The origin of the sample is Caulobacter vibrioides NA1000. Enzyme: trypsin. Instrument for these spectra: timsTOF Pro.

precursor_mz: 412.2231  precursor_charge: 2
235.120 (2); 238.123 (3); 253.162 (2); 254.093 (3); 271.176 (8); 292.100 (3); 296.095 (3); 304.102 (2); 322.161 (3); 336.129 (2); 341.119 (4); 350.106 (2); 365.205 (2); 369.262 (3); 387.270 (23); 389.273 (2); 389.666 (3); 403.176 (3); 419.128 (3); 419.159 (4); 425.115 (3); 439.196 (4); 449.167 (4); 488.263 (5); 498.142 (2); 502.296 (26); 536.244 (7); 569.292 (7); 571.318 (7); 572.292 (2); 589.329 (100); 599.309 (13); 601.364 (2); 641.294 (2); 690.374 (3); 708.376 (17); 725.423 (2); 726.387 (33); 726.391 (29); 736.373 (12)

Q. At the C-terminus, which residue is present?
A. Arginine, R.

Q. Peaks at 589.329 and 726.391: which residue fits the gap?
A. It works out to 137.062, which fits histidine (H) (residue mass 137.059).

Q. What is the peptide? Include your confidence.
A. PHSDVLR, 99%

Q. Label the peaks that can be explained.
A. 235.12 = b_2, 271.18 = y_2-NH3, 369.26 = y_3-H2O, 387.27 = y_3, 439.20 = int HSDV, 502.30 = y_4, 536.24 = b_5, 571.32 = y_5-H2O, 589.33 = y_5, 708.38 = y_6-H2O, 726.39 = y_6

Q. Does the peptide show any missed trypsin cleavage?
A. Zero missed sites.